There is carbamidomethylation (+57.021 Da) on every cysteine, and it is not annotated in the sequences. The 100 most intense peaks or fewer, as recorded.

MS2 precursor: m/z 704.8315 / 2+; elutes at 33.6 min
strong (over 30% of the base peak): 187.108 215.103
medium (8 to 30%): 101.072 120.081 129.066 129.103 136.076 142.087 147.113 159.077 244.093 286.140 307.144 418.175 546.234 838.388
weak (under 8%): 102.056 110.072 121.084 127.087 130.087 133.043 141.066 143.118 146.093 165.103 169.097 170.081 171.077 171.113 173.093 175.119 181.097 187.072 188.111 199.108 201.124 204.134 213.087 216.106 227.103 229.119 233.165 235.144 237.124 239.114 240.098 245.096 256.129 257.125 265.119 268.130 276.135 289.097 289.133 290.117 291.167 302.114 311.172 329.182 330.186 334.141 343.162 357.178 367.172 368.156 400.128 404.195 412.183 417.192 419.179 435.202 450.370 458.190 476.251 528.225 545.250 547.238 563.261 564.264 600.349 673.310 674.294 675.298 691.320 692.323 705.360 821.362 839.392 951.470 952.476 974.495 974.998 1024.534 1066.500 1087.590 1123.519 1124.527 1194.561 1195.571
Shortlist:
1. DVAGDIFQQQCK 0.99
Mods: only the fixed ones
Molecular formula: C59H93N17O21S
Intensity explained: 75%
Cleavages seen: 10 of 11
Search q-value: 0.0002
From protein: Glucose-6-phosphate 1-dehydrogenase (G6PD, F7DMG5)
Position in protein: 415-426
Species: Equus caballus
Interpreted peaks: 101.07 immonium Q, 120.08 immonium F, 121.08 immonium F iso1, 129.07 int(AG), 129.10 y1-H2O, 130.09 y1-NH3, 133.04 immonium C(cam), 143.12 int(VA-CO), 147.11 y1, 171.11 int(VA), 187.11 a2, 188.11 a2 iso1, 201.12 int(DI-CO), 215.10 b2, 216.11 b2 iso1, 229.12 int(DI), 244.09 int(AGD), 245.10 int(AGD) iso1, 257.13 int(QQ), 268.13 b3-H2O, 276.14 int(FQ), 286.14 b3, 289.10 int(QC), 289.13 y2-H2O, 290.12 y2-NH3, 307.14 y2, 343.16 b4, 357.18 int(AGDI), 404.20 int(FQQ), 417.19 y3-H2O, 418.18 y3-NH3, 419.18 y3-NH3 iso1, 435.20 y3, 458.19 b5, 545.25 y4-H2O, 546.23 y4-NH3, 547.24 y4-NH3 iso1, 563.26 y4, 564.26 y4 iso1, 674.29 y5-NH3, 675.30 y5-NH3 iso1, 691.32 y5, 692.32 y5 iso1, 821.36 y6-NH3, 838.39 y6, 839.39 y6 iso1, 951.47 y7, 952.48 y7 iso1, 1066.50 y8, 1123.52 y9, 1124.53 y9 iso1, 1194.56 y10, 1195.57 y10 iso1

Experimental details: organism=Equus caballus. Experimental condition: material: synovial fluid; extract: native (no depletion). The proteins were cleaved with trypsin. Acquisition instrument: Q Exactive.